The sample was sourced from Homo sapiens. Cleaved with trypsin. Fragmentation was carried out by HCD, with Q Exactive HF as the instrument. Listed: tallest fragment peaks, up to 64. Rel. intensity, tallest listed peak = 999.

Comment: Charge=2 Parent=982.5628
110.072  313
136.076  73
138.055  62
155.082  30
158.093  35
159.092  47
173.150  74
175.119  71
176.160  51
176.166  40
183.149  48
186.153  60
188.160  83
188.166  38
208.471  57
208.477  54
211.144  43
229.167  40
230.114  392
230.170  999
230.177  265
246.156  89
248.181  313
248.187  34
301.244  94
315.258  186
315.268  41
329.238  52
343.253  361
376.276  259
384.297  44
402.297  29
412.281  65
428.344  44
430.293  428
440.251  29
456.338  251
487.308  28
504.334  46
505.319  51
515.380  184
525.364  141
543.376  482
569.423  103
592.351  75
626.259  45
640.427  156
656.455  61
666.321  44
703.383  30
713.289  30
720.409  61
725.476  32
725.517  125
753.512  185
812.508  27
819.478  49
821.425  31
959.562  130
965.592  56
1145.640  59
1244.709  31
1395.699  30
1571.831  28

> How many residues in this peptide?
Peptide length = 13 residues.

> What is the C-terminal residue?
Lysine, K.

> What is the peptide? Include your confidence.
{"(+229.16)-LLLSSSEWVQSEK(+229.16)": "confident, 99%"}

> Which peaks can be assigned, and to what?
230.17 whole tag; 343.25 b1; 376.28 y1; 456.34 b2; 315.26 a1; 959.56 b7; 569.42 b3; 592.35 y3; 656.46 b4; 720.41 y4; 1145.64 b8; 505.32 y2; 819.48 y5; 159.09 immonium W; 428.34 a2; 725.48 b5-H2O; 1244.71 b9; 1395.70 y10; 703.38 y4-NH3; 487.31 y2-H2O; 812.51 b6-H2O

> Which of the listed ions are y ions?
y1, y2, y3, y4, y5 and y10.

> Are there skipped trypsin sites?
It has none.

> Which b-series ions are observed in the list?
b1, b2, b3, b4, b7, b8 and b9.

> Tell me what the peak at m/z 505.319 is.
What appears at m/z 505.319 is y2, namely the last 2 residues (EK), charge 1+.